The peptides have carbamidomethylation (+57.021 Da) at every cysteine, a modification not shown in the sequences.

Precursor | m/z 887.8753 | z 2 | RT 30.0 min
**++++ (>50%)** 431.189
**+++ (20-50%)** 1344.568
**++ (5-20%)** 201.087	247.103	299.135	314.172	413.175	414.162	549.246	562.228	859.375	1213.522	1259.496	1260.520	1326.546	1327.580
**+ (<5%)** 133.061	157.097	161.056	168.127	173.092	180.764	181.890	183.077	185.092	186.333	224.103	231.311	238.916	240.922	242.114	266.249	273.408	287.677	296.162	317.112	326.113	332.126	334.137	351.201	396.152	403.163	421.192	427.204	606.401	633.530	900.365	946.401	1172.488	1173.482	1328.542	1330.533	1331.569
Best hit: EALMASGSGGHNTMPSGGN [99%]
Matched intensity: 79%
Bonds covered: 10 of 18
Source protein: NCK-interacting protein with SH3 domain (NCKIPSD, Q9NZQ3)
Position in protein: 192-210
Observed mass: 1773.736 Da
Residues the ladder does not order: E1-A2, G7-T13
Explained peaks: 133.061 [y1+], 247.103 [y3+], 334.137 [y4+], 431.189 [y5+], 562.228 [y6+], 1172.488 [y13+], 1259.496 [y14+], 1330.533 [y15+], 201.087 [b2+], 314.172 [b3+], 1213.522 [b13+], 1344.568 [b14+], 317.112 [y4-NH3+], 413.175 [y5-H2O+], 414.162 [y5-NH3+], 183.077 [b2-H2O+], 296.162 [b3-H2O+], 427.204 [b4-H2O+], 1326.546 [b14-H2O+], 173.092 [a2+], 157.097 [PS-CO internal], 185.092 [PS internal], 224.103 [PSG-H2O internal], 242.114 [PSG internal], 299.135 [PSGG internal], 1173.482 [y13+ isotope]

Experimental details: Sampled organism(s): Homo sapiens. How were the ions fragmented? By HCD.